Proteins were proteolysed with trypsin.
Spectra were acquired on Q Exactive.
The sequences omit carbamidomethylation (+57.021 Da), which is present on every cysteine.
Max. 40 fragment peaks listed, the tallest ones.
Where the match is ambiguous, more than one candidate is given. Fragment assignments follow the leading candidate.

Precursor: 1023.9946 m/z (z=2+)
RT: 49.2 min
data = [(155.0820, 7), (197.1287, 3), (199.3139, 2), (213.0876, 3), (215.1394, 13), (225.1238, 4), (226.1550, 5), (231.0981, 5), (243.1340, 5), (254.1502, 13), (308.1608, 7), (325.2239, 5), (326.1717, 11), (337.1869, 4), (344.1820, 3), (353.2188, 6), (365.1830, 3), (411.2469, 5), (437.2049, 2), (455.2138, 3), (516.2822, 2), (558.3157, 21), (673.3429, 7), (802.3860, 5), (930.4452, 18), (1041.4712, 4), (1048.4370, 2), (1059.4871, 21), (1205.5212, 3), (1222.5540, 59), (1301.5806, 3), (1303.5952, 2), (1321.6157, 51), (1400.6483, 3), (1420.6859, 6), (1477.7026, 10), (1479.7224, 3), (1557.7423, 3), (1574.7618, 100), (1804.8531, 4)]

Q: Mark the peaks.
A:
411.2469  y_3
558.3157  y_4
673.3429  y_5
802.3860  y_6
930.4452  y_7
1059.4871  y_8
1222.5540  y_9
1321.6157  y_10
1420.6859  y_11
1477.7026  y_12
1574.7618  y_13
1804.8531  y_15
243.1340  b_2
344.1820  b_3
1041.4712  y_8-H2O
1205.5212  y_9-NH3
1557.7423  y_13-NH3
225.1238  b_2-H2O
326.1717  b_3-H2O
455.2138  b_4-H2O
215.1394  a_2
155.0820  internal PG
213.0876  internal TE-H2O
231.0981  internal TE
254.1502  internal PGV
353.2188  internal PGVV
516.2822  internal PGVVY

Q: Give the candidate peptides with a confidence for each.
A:
#1 EITEPGVVYEQEDFHVR (0.99)

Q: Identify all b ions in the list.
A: b2 and b3.

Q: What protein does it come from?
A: Ribonuclease Z (rnz, A0AAE6IW99, Treponema phagedenis), residues 118 to 134.